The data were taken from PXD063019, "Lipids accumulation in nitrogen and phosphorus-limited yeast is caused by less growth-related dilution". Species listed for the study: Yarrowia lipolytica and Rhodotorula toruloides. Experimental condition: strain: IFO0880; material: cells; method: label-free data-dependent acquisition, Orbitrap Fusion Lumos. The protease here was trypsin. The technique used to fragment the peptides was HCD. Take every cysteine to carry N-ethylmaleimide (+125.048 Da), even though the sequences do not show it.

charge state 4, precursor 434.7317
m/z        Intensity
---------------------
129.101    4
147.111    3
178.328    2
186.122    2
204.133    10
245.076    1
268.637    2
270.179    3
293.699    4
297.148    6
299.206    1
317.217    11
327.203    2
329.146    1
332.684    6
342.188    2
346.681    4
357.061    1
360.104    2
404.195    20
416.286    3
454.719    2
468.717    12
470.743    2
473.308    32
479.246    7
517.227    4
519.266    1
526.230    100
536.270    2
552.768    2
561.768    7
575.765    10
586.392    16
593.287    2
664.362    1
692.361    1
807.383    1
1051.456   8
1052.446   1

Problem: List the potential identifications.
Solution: RNAHGGVDEDVIGVLGK
Confidence in the match: 99%
Other contenders: none

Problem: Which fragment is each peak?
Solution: b10++ 526.230 | y5 473.308 | b8++ 404.195 | y6 586.392 | b9++ 468.717 | y3 317.217 | b11++ 575.765 | y2 204.133 | b10 1051.456 | b4 479.246 | b6++ 297.148 | b7++ 346.681 | y1-H2O 129.101 | b10-H2O++ 517.227 | y6++ 293.699 | y1 147.111 | y4 416.286 | internal VIG 270.179 | internal DED 360.104 | y2-H2O 186.122 | b5 536.270 | b3 342.188 | b6 593.287 | internal GVLG 327.203 | b5++ 268.637 | b7 692.361 | a7 664.362 | internal DE 245.076 | b8 807.383 | internal GGVD 329.146 | y3-H2O 299.206

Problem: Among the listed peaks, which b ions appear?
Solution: b3, b4, b5, b6, b7, b8, b9, b10 and b11.